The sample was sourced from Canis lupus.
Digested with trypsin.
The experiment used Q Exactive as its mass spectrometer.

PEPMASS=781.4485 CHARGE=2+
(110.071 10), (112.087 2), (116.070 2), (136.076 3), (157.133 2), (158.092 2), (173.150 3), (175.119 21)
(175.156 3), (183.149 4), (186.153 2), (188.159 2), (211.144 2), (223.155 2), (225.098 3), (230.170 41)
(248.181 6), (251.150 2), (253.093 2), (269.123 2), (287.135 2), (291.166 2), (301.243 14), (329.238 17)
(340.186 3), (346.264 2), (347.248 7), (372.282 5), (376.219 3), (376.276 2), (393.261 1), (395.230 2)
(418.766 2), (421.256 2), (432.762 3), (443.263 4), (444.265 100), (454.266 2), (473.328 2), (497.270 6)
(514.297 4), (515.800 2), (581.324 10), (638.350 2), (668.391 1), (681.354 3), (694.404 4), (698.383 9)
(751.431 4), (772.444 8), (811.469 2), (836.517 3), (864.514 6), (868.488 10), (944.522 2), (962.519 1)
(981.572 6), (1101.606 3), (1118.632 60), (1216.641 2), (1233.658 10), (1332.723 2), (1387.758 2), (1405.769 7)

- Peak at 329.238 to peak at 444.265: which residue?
  A difference of 115.027 is observed; it matches asparagine (N) with deamidation, residue mass 115.027.

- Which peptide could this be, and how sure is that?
  [TMT6plex]-VN[Deamidated]HIGLPSPIER
Certainty: 99%

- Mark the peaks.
  110.071 → imm. H
112.087 → imm. R-NH3
158.092 → y1-NH3
175.119 → y1
183.149 → internal-LP-CO
211.144 → internal-LP
223.155 → internal-HI-CO
225.098 → internal-N[Deamidated]H-CO
230.170 → cleaved tag
251.150 → internal-HI
253.093 → internal-N[Deamidated]H
287.135 → y2-NH3
301.243 → a1
329.238 → b1
340.186 → internal-PIE
395.230 → internal-LPSP
421.256 → internal-HIGL
432.762 → b6++
444.265 → b2
497.270 → y4-NH3
514.297 → y4
515.800 → b8-H2O++
581.324 → b3
681.354 → y6-NH3
694.404 → b4
698.383 → y6
751.431 → b5
772.444 → precursor-H2O++
811.469 → y7
836.517 → a6
864.514 → b6
868.488 → y8
981.572 → y9
1101.606 → y10-NH3
1118.632 → y10
1216.641 → y11-NH3
1233.658 → y11

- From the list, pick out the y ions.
  y1, y4, y6, y7, y8, y9, y10 and y11.

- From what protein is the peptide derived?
  Ig-like domain-containing protein (A0A8I3RZV0), residues 337 to 348 (not unique: other genes encoding it, 1).